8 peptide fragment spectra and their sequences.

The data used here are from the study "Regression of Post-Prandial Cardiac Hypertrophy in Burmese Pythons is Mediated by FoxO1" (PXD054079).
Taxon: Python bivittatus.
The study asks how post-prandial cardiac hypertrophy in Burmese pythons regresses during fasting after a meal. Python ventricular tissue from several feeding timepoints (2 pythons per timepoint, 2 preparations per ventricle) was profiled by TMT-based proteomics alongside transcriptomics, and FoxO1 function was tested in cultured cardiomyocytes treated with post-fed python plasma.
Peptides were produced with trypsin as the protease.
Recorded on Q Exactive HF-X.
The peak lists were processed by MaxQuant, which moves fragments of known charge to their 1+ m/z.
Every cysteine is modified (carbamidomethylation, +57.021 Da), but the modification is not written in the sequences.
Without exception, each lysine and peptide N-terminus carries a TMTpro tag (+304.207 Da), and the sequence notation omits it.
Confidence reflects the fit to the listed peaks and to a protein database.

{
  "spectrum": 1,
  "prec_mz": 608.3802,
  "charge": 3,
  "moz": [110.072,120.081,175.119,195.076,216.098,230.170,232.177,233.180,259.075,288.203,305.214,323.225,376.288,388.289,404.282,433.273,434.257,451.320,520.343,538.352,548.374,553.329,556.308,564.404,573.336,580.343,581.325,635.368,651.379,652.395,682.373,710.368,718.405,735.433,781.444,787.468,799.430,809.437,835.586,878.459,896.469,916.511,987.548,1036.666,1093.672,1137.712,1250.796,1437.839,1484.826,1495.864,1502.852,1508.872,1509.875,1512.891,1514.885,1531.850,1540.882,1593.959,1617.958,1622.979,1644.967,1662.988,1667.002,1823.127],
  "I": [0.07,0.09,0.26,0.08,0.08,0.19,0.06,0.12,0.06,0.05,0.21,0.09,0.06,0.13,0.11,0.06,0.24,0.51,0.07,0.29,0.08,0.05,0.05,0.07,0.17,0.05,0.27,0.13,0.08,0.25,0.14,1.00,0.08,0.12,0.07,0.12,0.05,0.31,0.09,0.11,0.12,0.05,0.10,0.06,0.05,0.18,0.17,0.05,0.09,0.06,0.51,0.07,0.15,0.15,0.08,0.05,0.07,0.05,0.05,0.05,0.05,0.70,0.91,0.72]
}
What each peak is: 175.119 [y1 +R], 573.336 [y5], 787.468 [y7 +TI], 916.511 [y8 +E], 987.548 [y9 +A], 404.282 [b1 +V], 1036.666 [b4 +KAE], 1137.712 [b5 +T], 1250.796 [b6 +I], 556.308 [y5-NH3], 376.288 [a1], 1823.127 [prec], 305.214 [cleaved tag]
Peptide: VKAETIPTTVR
Estimated probability: 90%
PTMs: only the fixed ones
Molecular formula: C69[13C]14H145N17[15N]4O23
Monoisotopic mass: 1822.1173 Da

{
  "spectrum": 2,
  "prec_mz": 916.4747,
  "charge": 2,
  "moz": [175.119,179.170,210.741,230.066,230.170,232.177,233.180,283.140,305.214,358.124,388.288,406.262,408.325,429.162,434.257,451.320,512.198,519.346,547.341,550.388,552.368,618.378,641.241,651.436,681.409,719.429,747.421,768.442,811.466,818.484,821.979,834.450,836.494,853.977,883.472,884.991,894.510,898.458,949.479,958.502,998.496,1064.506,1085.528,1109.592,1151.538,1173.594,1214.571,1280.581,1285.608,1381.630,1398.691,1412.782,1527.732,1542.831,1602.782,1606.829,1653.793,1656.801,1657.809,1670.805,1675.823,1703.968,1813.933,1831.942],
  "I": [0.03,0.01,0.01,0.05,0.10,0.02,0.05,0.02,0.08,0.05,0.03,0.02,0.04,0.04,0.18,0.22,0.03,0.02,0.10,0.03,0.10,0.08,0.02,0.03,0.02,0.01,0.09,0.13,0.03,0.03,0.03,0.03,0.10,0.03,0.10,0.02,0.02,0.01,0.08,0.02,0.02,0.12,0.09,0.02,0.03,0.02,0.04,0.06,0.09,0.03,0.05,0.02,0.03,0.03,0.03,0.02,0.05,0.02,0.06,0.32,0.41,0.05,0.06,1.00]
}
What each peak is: 451.320 [y1 +K], 552.368 [y2 +T], 681.409 [y3 +E], 768.442 [y4 +S], 883.472 [y5 +D], 998.496 [y6 +D], 1085.528 [y7 +S], 1214.571 [y8 +E], 1285.608 [y9 +A], 1398.691 [y10 +I], 434.257 [b1 +E], 547.341 [b2 +I], 618.378 [b3 +A], 747.421 [b4 +E], 834.450 [b5 +S], 949.479 [b6 +D], 1064.506 [b7 +D], 1151.538 [b8 +S], 1280.581 [b9 +E], 1381.630 [b10 +T], 406.262 [a1], 519.346 [a2], 719.429 [a4], 1831.942 [prec], 305.214 [cleaved tag]
Peptide: EIAESDDSETK
Estimated probability: 99%
PTMs: only the fixed ones
Molecular formula: C64[13C]14H128N14[15N]4O31
Monoisotopic mass: 1830.9344 Da

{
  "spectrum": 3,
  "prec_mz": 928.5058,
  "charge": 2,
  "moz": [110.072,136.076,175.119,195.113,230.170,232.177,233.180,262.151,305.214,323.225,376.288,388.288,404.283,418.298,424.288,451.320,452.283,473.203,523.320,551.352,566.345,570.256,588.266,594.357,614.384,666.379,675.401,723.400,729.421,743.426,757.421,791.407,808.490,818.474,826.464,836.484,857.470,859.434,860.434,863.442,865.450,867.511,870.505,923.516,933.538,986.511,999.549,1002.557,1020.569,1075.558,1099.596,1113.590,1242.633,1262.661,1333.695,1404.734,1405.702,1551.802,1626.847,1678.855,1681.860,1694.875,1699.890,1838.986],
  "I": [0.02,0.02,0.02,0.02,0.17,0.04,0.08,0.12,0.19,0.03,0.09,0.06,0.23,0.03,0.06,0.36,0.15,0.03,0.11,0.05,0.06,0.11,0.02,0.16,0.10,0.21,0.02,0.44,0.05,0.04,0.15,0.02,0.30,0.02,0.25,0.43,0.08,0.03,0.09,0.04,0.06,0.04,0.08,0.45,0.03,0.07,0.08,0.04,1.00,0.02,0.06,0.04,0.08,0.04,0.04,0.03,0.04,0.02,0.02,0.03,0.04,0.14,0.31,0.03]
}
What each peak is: 451.320 [y1 +K], 614.384 [y2 +Y], 743.426 [y3 +E], 857.470 [y4 +N], 986.511 [y5 +E], 1099.596 [y6 +L], 1262.661 [y7 +Y], 1333.695 [y8 +A], 1404.734 [y9 +A], 452.283 [b1 +F], 523.320 [b2 +A], 594.357 [b3 +A], 757.421 [b4 +Y], 870.505 [b5 +L], 999.549 [b6 +E], 1113.590 [b7 +N], 1242.633 [b8 +E], 1405.702 [b9 +Y], 424.288 [a1], 729.421 [a4], 136.076 [imm Y], 305.214 [cleaved tag]
Peptide: FAAYLENEYK
Estimated probability: 99%
PTMs: only the fixed ones
Molecular formula: C75[13C]14H132N14[15N]4O24
Monoisotopic mass: 1855.0013 Da

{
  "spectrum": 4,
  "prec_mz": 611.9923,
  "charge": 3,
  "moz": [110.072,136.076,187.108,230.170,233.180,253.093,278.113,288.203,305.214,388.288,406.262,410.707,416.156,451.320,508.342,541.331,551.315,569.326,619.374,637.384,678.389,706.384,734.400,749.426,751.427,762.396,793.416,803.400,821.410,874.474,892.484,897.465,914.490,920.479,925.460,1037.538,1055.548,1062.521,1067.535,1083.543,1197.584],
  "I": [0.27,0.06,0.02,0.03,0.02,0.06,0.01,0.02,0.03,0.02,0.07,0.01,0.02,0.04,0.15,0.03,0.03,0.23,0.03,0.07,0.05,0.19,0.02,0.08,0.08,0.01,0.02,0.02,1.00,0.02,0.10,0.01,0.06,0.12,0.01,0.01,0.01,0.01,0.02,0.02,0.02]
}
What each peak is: 451.320 [y1 +K], 508.342 [y2 +G], 637.384 [y3 +E], 751.427 [y4 +N], 914.490 [y5 +Y], 406.262 [b1 +T], 569.326 [b2 +Y], 706.384 [b3 +H], 821.410 [b4 +D], 920.479 [b5 +V], 1083.543 [b6 +Y], 1197.584 [b7 +N], 619.374 [y3-H2O], 734.400 [y4-NH3], 897.465 [y5-NH3], 551.315 [b2-H2O], 803.400 [b4-H2O], 541.331 [a2], 678.389 [a3], 793.416 [a4], 892.484 [a5], 1055.548 [a6], 253.093 [HD internal], 278.113 [YN internal], 416.156 [YHD internal], 110.072 [imm H], 136.076 [imm Y], 305.214 [cleaved tag]
Peptide: TYHDVYNEGK
Estimated probability: 99%
PTMs: only the fixed ones
Molecular formula: C70[13C]14H126N16[15N]4O25
Monoisotopic mass: 1832.9554 Da

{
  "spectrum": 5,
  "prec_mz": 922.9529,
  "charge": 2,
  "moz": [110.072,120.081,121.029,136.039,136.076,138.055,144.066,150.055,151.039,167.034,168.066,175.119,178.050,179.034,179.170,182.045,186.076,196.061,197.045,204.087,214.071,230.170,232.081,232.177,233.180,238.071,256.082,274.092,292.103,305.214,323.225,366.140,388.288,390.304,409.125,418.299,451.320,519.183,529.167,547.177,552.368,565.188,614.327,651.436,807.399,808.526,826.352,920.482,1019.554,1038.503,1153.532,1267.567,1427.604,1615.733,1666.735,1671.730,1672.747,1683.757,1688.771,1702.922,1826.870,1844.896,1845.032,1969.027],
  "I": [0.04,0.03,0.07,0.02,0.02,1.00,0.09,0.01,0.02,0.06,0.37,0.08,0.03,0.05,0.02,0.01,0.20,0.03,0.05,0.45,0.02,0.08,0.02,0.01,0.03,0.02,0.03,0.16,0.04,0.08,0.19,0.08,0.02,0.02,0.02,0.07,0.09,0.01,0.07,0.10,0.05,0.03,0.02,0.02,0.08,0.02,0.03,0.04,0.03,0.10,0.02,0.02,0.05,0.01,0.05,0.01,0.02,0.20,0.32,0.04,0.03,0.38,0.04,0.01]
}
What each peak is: 175.119 [y1 +R], 826.352 [y6], 1038.503 [y8 +LV], 1153.532 [y9 +D], 1267.567 [y10 +N], 1427.604 [y11 +C], 418.299 [b1 +L], 807.399 [b4 +CND], 920.482 [b5 +L], 1019.554 [b6 +V], 390.304 [a1], 1844.896 [prec], 120.081 [imm F], 305.214 [cleaved tag]
Peptide: LCNDLVSCFQER
Estimated probability: 90%
PTMs: only the fixed ones
Molecular formula: C71[13C]7H126N20[15N]2O25S2
Monoisotopic mass: 1843.8881 Da

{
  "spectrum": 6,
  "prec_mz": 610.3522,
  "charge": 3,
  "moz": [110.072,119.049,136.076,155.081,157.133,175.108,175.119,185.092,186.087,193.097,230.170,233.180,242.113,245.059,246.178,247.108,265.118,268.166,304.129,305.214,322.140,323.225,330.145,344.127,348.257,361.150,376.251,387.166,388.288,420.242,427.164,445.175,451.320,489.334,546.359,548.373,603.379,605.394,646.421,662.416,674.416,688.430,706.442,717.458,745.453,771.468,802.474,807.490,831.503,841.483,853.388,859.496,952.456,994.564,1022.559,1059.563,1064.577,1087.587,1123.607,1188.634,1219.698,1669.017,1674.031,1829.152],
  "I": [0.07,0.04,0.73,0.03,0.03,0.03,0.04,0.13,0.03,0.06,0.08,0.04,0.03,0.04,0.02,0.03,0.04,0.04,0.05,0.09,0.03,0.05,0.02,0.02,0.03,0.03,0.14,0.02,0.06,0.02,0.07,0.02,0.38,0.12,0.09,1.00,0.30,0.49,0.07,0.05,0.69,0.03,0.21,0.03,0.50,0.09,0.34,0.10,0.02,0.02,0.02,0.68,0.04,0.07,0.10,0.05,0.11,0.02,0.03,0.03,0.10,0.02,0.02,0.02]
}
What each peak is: 451.320 [y1 +K], 548.373 [y2 +P], 605.394 [y3 +G], 706.442 [y4 +T], 807.490 [y5 +T], 376.251 [b1 +A], 489.334 [b2 +L], 546.359 [b3 +G], 603.379 [b4 +G], 674.416 [b5 +A], 745.453 [b6 +A], 802.474 [b7 +G], 859.496 [b8 +G], 1022.559 [b9 +Y], 1123.607 [b10 +T], 688.430 [y4-H2O], 841.483 [b8-H2O], 348.257 [a1], 646.421 [a5], 717.458 [a6], 831.503 [a8], 994.564 [a9], 155.081 [GP internal], 186.087 [GGA internal], 247.108 [YT-H2O internal], 265.118 [YT internal], 304.129 [GYT-H2O internal], 322.140 [GYT internal], 136.076 [imm Y], 305.214 [cleaved tag]
Peptide: ALGGAAGGYTTGPK
Estimated probability: 99%
PTMs: only the fixed ones
Molecular formula: C69[13C]14H135N17[15N]4O24
Monoisotopic mass: 1828.0340 Da

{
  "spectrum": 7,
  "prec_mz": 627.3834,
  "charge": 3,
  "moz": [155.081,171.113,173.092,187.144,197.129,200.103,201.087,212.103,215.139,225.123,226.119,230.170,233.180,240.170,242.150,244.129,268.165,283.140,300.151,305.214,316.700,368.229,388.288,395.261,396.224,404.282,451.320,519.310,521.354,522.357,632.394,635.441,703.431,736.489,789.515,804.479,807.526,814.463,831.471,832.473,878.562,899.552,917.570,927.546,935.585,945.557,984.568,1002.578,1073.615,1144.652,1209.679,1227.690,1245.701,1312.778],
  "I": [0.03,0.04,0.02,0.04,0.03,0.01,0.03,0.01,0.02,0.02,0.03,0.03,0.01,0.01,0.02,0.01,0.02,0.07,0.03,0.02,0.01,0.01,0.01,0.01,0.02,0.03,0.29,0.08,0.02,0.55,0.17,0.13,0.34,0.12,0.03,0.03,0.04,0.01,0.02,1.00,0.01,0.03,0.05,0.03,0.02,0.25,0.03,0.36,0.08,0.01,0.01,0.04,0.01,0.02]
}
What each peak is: 451.320 [y1 +K], 522.357 [y2 +A], 635.441 [y3 +L], 736.489 [y4 +T], 807.526 [y5 +A], 878.562 [y6 +A], 935.585 [y7 +G], 404.282 [b1 +V], 519.310 [b2 +D], 632.394 [b3 +L], 703.431 [b4 +A], 832.473 [b5 +E], 945.557 [b6 +I], 1002.578 [b7 +G], 1073.615 [b8 +A], 1144.652 [b9 +A], 1245.701 [b10 +T], 789.515 [y5-H2O], 395.261 [y5-H2O++], 917.570 [y7-H2O], 814.463 [b5-H2O], 927.546 [b6-H2O], 984.568 [b7-H2O], 1227.690 [b10-H2O], 804.479 [a5], 155.081 [AT-H2O internal], 171.113 [IG internal], 173.092 [AT internal], 187.144 [TL-CO internal], 197.129 [TL-H2O internal], 200.103 [GAA internal], 201.087 [AE internal], 215.139 [TL internal], 226.119 [AAT-H2O internal], 242.150 [IGA internal], 244.129 [AAT internal], 305.214 [cleaved tag]
Peptide: VDLAEIGAATLAK
Estimated probability: 99%
PTMs: only the fixed ones
Molecular formula: C72[13C]14H148N16[15N]4O25
Monoisotopic mass: 1879.1276 Da

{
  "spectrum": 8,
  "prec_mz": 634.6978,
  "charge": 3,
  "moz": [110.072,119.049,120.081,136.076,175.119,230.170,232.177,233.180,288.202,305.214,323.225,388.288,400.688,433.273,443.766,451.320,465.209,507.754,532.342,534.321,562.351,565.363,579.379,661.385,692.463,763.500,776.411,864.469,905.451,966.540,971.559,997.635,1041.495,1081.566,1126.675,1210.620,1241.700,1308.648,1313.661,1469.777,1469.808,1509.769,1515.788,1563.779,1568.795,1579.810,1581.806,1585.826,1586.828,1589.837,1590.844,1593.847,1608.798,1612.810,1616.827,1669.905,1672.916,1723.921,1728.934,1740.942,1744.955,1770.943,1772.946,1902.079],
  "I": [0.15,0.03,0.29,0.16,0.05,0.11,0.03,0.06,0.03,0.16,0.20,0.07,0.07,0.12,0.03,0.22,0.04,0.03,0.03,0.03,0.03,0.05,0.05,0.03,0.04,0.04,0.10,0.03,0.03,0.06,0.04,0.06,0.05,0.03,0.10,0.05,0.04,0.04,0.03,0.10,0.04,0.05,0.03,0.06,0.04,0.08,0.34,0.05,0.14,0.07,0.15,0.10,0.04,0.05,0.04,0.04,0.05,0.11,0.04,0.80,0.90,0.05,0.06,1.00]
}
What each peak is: 451.320 [y1 +K], 579.379 [y2 +Q], 692.463 [y3 +L], 532.342 [b3 +VAG], 1210.620 [b8], 562.351 [y2-NH3], 1902.079 [prec], 305.214 [cleaved tag]
Peptide: VAGM(ox)M(ox)VRELQK
Estimated probability: 90%
PTMs: oxidation on M4 and oxidation on M5
Molecular formula: C69[13C]14H146N18[15N]4O23S2
Monoisotopic mass: 1901.0724 Da